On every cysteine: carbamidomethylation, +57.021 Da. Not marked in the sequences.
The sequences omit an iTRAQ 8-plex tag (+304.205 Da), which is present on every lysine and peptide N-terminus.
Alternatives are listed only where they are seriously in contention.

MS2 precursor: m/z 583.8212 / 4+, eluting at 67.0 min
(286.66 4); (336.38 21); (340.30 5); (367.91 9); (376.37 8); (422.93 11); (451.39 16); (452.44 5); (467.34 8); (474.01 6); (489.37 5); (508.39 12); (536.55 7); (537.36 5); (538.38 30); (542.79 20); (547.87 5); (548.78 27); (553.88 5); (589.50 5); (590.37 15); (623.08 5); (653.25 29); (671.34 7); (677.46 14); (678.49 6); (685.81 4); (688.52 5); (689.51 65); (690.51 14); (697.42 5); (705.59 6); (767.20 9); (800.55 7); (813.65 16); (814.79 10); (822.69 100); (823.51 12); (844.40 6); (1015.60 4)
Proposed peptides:
* ALTVPELTQQM(ox)FDSK: 99%
Mods: oxidation on M11
Matched intensity: 58%
Backbone bonds with an ion: 7 of 14
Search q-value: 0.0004
Order taken from the database: P5-M11, F12-D13
Peak identities:
376.37: b1
451.39: y1
452.44: y1 13C
489.37: b2
538.38: y2
590.37: b3
653.25: y3 or y8 2+
689.51: b4
690.51: b4 13C
767.20: b11 2+
800.55: y4
813.65: y11-H2O 2+
822.69: y11 2+

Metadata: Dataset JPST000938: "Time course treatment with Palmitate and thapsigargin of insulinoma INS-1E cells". Derived from Rattus rattus. Sample conditions: material: INS-1E insulinoma cells; strain: INS-1E. Cleavage enzyme: trypsin. Tandem mass spectra were obtained on LTQ Orbitrap Velos by means of CID fragmentation. Low-resolution MS/MS; allow 0.5 m/z on fragment masses.